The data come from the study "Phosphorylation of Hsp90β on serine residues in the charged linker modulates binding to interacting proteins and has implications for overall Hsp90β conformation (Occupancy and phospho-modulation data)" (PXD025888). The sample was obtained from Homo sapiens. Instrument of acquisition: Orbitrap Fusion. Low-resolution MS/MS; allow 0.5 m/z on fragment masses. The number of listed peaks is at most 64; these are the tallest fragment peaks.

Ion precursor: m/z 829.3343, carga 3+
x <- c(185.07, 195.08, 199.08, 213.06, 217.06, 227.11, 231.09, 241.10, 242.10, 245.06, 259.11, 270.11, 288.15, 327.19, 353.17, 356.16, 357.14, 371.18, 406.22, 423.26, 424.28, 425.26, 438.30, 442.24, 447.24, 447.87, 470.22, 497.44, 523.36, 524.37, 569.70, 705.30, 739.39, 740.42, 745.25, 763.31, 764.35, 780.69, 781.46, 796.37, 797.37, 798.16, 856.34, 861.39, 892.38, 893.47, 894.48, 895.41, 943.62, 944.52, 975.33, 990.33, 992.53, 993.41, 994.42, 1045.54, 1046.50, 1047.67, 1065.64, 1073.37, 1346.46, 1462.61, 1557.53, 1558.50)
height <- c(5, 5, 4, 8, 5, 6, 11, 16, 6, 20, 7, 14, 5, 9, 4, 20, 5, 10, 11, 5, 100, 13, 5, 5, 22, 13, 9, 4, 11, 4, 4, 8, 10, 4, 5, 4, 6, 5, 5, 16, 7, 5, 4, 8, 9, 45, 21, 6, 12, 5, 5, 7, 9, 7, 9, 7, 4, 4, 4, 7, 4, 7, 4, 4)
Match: EEDEPEER[+10.0083]S[+79.9663]GDETPGSEVPGDK[+8.0142] (very likely); alternatively EEDEPEER[+10.0083]SGDET[+79.9663]PGSEVPGDK[+8.0142] (long shot)
The fragments leave the site open.
Modifications: a heavy SILAC label on R8, phosphorylation on S9 and a heavy SILAC label on K22; Calculated monoisotopic mass: 2484.9773 Da; Precursor error: +1.5 ppm; Matched intensity: 61%; From protein: Heterogeneous nuclear ribonucleoprotein U-like protein 2 (HNRNPUL2, Q1KMD3); Location: 153-174
Identified fragments under the best match: 231.09 = a(2); 241.10 = b(2)-H2O; 259.11 = b(2); 270.11 = y(2); 327.19 = y(3); 356.16 = b(3)-H2O; 357.14 = b(3)-H2O 13C; 406.22 = y(4)-H2O; 424.28 = y(4); 425.26 = y(4) 13C; 447.24 = y(9)^2; 523.36 = y(5); 524.37 = y(5) 13C; 739.39 = y(7); 740.42 = y(7) 13C; 796.37 = y(8); 893.47 = y(9); 894.48 = y(9) 13C; 943.62 = y(18)-H3PO4^2; 992.53 = y(18)^2; 994.42 = y(10); 1065.64 = y(20)-H3PO4^2; 1346.46 = b(11)-NH3; 1462.61 = y(14)